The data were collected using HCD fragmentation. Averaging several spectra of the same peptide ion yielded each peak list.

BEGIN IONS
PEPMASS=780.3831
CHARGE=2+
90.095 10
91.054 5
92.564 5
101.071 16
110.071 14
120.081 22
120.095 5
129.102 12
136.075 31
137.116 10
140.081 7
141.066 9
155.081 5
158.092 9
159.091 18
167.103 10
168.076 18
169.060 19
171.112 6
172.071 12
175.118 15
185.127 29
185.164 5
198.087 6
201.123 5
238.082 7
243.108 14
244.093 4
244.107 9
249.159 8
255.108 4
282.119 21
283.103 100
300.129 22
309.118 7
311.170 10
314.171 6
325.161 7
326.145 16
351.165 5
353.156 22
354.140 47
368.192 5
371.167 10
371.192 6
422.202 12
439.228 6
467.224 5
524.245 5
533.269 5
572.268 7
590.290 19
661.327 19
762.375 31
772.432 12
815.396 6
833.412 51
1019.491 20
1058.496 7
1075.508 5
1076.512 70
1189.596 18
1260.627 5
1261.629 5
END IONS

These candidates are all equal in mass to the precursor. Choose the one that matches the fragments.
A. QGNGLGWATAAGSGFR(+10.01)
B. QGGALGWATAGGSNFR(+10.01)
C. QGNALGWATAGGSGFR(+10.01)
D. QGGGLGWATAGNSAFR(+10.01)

Candidate C: QGNALGWATAGGSGFR(+10.01). Per candidate, the matched b and y ions number 4 for A, 5 for B, 12 for C and 6 for D.

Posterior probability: 99%
Peaks accounted for:
101.071	a1
120.081	imm. F
158.092	a2
159.091	imm. W
168.076	b2-H2O
169.060	b2-NH3
171.112	internal LG
172.071	internal GN
185.127	y1
243.108	internal GNA
244.107	internal GW
282.119	b3-H2O
283.103	b3-NH3
300.129	b3
353.156	b4-H2O
354.140	b4-NH3
371.167	b4
467.224	b5-NH3
524.245	b6-NH3
533.269	y5
590.290	y6
661.327	y7
762.375	y8
815.396	y9-H2O
833.412	y9
1019.491	y10
1058.496	y11-H2O
1076.512	y11
1189.596	y12
1260.627	y13
1261.629	y13 isotope